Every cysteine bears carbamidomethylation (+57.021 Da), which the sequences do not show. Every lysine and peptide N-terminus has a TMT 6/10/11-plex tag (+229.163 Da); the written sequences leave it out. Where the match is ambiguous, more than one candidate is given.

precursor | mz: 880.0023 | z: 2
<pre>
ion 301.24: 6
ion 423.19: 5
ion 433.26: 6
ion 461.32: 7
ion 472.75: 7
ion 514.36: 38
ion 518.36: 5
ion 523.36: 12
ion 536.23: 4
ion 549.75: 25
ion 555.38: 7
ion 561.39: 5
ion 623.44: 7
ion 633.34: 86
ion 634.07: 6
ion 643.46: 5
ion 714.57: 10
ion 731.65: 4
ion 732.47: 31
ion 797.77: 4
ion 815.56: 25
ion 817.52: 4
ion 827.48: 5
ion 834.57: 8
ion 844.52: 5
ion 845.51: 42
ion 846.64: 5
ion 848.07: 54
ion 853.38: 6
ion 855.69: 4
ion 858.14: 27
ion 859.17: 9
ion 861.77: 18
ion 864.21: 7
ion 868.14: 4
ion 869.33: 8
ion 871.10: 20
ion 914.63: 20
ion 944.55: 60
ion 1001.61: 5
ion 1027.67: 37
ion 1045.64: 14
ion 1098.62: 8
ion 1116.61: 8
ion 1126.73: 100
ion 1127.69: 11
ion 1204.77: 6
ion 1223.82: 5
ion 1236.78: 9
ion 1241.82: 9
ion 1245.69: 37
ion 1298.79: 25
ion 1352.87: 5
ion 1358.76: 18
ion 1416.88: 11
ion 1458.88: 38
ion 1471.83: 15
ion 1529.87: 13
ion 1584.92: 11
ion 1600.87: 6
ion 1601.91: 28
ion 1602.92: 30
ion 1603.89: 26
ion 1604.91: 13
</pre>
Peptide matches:
  ACGDVLVTAELILR: 0.99
Calculated monoisotopic mass: 1757.9912 Da; Precursor mass error: -0.7 ppm; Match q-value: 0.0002; Protein's organism: Mus musculus; Measured neutral mass: 1757.990 Da; Order not fixed by the main ion series: none
Explained peaks: y4 (514.36), y5 (643.46), y6 (714.57), y7 (815.56), y8 (914.63), y9 (1027.67), y10 (1126.73), y11 (1241.82), y12 (1298.79), y13 (1458.88), b1 (301.24), b2 (461.32), b3 (518.36), b4 (633.34), b5 (732.47), b6 (845.51), b7 (944.55), b8 (1045.64), b9 (1116.61), b10 (1245.69), b11 (1358.76), b12 (1471.83), b13 (1584.92), y11-H2O (1223.82), b6-H2O (827.48), b9-H2O (1098.62), a2 (433.26), a6 (817.52), precursor-H2O^2 (871.10), b6 M+1 (846.64), y10 M+1 (1127.69)

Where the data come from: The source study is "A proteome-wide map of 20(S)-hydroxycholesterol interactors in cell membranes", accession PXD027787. The sample is from Mus musculus. The sample: strain: NIH3T3; material: cell lysate; extract: biotinylated 20(S)-hydroxycholesterol probe pulldown; method: TMT6plex labelling, real-time search. Digestion: trypsin. Frag. method: CID. Fragment m/z values are accurate only to about 0.5.